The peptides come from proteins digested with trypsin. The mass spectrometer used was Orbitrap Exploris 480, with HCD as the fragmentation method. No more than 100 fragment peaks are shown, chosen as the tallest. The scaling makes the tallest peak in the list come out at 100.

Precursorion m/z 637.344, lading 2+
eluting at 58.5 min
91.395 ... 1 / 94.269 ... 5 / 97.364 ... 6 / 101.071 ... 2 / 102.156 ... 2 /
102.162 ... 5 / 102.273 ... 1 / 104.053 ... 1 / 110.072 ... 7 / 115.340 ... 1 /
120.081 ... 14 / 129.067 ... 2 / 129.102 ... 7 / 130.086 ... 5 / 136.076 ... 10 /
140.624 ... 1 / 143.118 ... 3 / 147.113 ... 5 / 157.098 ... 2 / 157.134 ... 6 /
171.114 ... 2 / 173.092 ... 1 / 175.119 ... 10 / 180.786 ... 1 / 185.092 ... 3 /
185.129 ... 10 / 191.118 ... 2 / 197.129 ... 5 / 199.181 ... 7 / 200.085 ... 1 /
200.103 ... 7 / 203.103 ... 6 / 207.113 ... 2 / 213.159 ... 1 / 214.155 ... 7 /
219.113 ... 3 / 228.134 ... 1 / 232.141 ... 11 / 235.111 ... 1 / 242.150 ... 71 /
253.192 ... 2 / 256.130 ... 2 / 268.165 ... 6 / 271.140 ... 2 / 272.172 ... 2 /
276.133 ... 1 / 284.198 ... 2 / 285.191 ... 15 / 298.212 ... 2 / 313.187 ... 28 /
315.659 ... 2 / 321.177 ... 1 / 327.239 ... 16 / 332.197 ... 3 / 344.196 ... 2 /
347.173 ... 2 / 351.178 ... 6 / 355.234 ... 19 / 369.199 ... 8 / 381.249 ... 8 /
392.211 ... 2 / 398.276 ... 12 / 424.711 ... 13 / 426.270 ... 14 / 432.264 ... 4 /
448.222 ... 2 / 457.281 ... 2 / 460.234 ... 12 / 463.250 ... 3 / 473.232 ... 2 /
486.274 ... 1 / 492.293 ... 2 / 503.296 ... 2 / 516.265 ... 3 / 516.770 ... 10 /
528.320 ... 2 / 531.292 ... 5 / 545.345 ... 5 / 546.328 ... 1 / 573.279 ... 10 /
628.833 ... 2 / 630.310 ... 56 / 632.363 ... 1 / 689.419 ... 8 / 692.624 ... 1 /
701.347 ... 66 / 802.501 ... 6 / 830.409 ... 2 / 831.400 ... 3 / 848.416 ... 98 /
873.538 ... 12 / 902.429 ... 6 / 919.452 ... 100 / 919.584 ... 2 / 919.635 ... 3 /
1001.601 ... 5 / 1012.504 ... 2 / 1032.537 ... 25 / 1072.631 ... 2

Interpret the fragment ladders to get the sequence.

Precursor m/z 637.344 at 2+ works out to 1272.673 Da neutral mass.

y ladder, starting at 19.018 for water plus a proton, read from the C-terminus:
y1 175.119: +156.101 = R
y2 232.141: +57.022 = G
y3 369.199: +137.058 = H
y4 516.265: +147.066 = F
y 630.310: +114.045 = perhaps N, or G + G
y 701.347: +71.037 = A
y 848.416: +147.069 = F
y 919.452: +71.036 = A
y 1032.537: +113.085 = L/I
From the last y ion to the whole peptide (MH+): 241.14 = maybe L/I + Q; order not shown

Here is the b series, read from the N-terminus and starting from a proton (1.007):
b 129.067: +128.060 = maybe Q, or A + G; order not shown
b 242.150: +113.083 = L/I
b 355.234: +113.084 = L/I
b 426.270: +71.036 = A

Together the steps give {128.060}LLAFA{114.045}FHGR, with each open stretch written as its mass. Any L could be I.

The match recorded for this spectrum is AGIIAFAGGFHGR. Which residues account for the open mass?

AG weighs 128.059, for the gap of 128.060.
GG weighs 114.043, for the gap of 114.045.
The peptide's calculated mass is 1272.673 Da.

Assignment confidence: near certain
Interpreted peaks: 175.119 is y1; 232.141 is y2; 369.199 is y3; 516.265 is y4; 630.310 is y6; 315.659 is y6^2; 701.347 is y7; 351.178 is y7^2; 848.416 is y8; 424.711 is y8^2; 919.452 is y9; 460.234 is y9^2; 1032.537 is y10; 516.770 is y10^2; 129.067 is b2; 242.150 is b3; 355.234 is b4; 426.270 is b5; 902.429 is y9-17; 101.071 is a2; 214.155 is a3; 327.239 is a4; 398.276 is a5; 628.833 is precursor-17^2; 143.118 is int(GI-28); 157.134 is int(IA-28); 171.114 is int(GI); 185.129 is int(IA); 191.118 is int(AF-28); 219.113 is int(AF); 276.133 is int(FAG); 284.198 is int(GII); 298.212 is int(IIA); 332.197 is int(IAF); 347.173 is int(AFAG); 110.072 is imm. H; 120.081 is imm. F